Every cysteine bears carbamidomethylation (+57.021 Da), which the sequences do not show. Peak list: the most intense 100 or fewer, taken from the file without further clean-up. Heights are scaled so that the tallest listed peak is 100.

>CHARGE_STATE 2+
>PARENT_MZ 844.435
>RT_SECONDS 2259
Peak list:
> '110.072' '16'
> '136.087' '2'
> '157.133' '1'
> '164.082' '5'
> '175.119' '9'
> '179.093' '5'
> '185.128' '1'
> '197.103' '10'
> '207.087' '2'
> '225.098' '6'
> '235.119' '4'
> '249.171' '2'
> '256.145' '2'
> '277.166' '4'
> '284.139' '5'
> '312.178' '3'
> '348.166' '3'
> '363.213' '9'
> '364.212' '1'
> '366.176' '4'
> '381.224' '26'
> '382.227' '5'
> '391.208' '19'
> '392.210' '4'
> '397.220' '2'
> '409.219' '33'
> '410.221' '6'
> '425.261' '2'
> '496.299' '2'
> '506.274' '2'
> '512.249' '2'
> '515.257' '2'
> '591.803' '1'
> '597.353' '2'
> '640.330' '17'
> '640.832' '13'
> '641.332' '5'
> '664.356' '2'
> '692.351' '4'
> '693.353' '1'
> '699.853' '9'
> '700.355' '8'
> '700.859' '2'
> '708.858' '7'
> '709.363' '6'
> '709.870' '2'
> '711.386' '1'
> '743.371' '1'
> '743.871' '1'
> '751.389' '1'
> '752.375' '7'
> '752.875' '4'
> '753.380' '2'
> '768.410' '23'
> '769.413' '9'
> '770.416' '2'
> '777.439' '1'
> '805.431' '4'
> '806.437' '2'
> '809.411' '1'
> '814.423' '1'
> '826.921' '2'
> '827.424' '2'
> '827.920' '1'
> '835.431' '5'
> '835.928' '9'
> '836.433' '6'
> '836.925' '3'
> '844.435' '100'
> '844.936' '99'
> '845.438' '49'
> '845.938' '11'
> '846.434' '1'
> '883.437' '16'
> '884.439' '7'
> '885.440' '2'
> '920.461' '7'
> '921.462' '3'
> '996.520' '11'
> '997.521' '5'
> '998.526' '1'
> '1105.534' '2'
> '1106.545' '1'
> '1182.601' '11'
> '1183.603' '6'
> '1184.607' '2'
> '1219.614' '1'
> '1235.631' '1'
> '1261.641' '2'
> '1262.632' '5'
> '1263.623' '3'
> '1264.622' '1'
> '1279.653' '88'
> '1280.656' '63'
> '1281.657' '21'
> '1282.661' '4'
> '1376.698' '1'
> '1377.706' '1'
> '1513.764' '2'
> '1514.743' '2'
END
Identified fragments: {"110.072": "imm(H)", "157.133": "a2", "175.119": "y1", "185.128": "b2", "197.103": "int(SH-CO)", "207.087": "int(SH-H2O)", "225.098": "int(SH)", "235.119": "int(HP)", "256.145": "int(PW-CO)", "284.139": "int(PW)", "312.178": "y2", "381.224": "a4", "382.227": "a4+i", "391.208": "b4-H2O", "392.210": "b4-H2O+i", "397.220": "int(PWI)", "409.219": "b4", "410.221": "b4+i", "425.261": "y3", "496.299": "y4", "506.274": "b5", "512.249": "int(PWID)", "591.803": "y10^2", "597.353": "y5", "640.330": "y11^2", "640.832": "y11^2+i", "641.332": "y11^2+2i", "664.356": "a6", "692.351": "b6", "693.353": "b6+i", "699.853": "y12-H2O^2", "700.355": "y12-H2O^2+i", "700.859": "y12-H2O^2+2i", "708.858": "y12^2", "709.363": "y12^2+i", "709.870": "y12^2+2i", "711.386": "y6", "743.371": "y13-H2O^2", "743.871": "y13-H2O^2+i", "751.389": "y7-NH3", "752.375": "y13^2", "752.875": "y13^2+i", "753.380": "y13^2+2i", "768.410": "y7", "769.413": "y7+i", "770.416": "y7+2i", "777.439": "a7", "805.431": "b7", "806.437": "b7+i", "835.431": "precursor-H2O^2", "835.928": "precursor-NH3^2", "836.433": "precursor-NH3^2+i", "844.435": "precursor^2", "844.936": "precursor^2+i", "845.438": "precursor^2+2i", "845.938": "precursor^2+3i", "883.437": "y8", "884.439": "y8+i", "885.440": "y8+2i", "920.461": "b8", "921.462": "b8+i", "996.520": "y9", "997.521": "y9+i", "998.526": "y9+2i", "1182.601": "y10", "1183.603": "y10+i", "1184.607": "y10+2i", "1261.641": "y11-H2O", "1262.632": "y11-NH3", "1279.653": "y11", "1280.656": "y11+i", "1281.657": "y11+2i", "1282.661": "y11+3i", "1376.698": "b13", "1377.706": "b13+i", "1513.764": "b14"}
Sequences that fit: {"ALSHPWIDGNTALHR": 0.99}
Calculated mass: 1686.8590 Da
Backbone bonds with an ion: 13 of 14
Protein: Calcium/calmodulin-dependent protein kinase type 1G (CAMK1G, Q96NX5)
Location: 271-285
Species: Homo sapiens
Measured neutral mass: 1686.855 Da
Order not fixed by the main ion series: A1-L2

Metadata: Sample species: Homo sapiens. Proteins were digested with trypsin. The peptide ions were fragmented by HCD.